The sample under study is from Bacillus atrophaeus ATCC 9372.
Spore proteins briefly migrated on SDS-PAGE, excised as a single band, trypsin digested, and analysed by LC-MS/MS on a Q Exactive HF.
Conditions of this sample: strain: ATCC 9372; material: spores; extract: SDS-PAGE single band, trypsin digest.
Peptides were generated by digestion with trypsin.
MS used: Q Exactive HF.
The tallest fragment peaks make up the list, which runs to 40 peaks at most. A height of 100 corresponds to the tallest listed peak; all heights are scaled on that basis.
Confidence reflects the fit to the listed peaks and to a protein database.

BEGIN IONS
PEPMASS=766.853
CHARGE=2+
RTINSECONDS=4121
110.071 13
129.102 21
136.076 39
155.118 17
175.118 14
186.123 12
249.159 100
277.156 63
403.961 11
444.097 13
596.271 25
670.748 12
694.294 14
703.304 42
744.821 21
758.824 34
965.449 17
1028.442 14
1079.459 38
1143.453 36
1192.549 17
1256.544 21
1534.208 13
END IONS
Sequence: IYIDGDM[+15.9949]ITNM[+15.9949]SK
Probability: 0.90
Chemical formula: C64H105N15O24S2; Monoisotopic mass: 1531.6898 Da; Backbone bonds with an ion: 4 of 12; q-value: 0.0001; From protein: Quaternary amine transport ATP-binding protein (BATR1942_20135, A0ABM5M468); Residues the ladder does not order: I1-Y2, G5-I8, T9-K13
What each peak is: y1-H2O at 129.10, Y immonium at 136.08, a2 at 249.16, b2 at 277.16, y5 at 596.27, y9 at 1028.44, y10 at 1143.45, y11-CH4SO at 1192.55, y11 at 1256.54